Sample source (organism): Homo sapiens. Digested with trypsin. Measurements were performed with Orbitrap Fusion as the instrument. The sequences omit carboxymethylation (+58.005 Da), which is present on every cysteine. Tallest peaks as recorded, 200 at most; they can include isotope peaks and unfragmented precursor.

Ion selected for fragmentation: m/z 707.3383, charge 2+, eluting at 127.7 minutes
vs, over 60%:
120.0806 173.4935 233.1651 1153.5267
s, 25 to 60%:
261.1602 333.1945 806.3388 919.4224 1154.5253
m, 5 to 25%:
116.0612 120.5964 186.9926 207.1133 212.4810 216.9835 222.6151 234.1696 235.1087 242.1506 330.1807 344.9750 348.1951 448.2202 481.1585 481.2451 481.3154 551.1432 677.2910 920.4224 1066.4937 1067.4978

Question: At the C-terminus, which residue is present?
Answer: K, that is, lysine.

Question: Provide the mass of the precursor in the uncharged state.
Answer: 1412.662 Da, which is the difference m/z − 1.00728 multiplied by 2.

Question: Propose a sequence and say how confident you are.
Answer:
1. FLSFLENDDWK, probability 0.99

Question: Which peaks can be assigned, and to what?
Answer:
a2	233.1651
y9	1153.5267
imm. F	120.0806
y7	919.4224
y9 M+1	1154.5253
b2	261.1602
y2	333.1945
y6	806.3388
y8	1066.4937
b3-H2O	330.1807
b3	348.1951
y8 M+1	1067.4978
y5	677.2910
SF internal	235.1087
y7 M+1	920.4224
SF-CO internal	207.1133
y3	448.2202
a2 M+1	234.1696

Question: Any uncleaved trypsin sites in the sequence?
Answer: Missed cleavages: none.

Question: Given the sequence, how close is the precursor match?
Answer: theoretical_mz=707.3379; error=+0.6 ppm.

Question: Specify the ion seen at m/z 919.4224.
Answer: mz=919.4224; ion=y7; description=the last 7 residues (LENDDWK), charge 1+

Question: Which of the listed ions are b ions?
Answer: b2 and b3.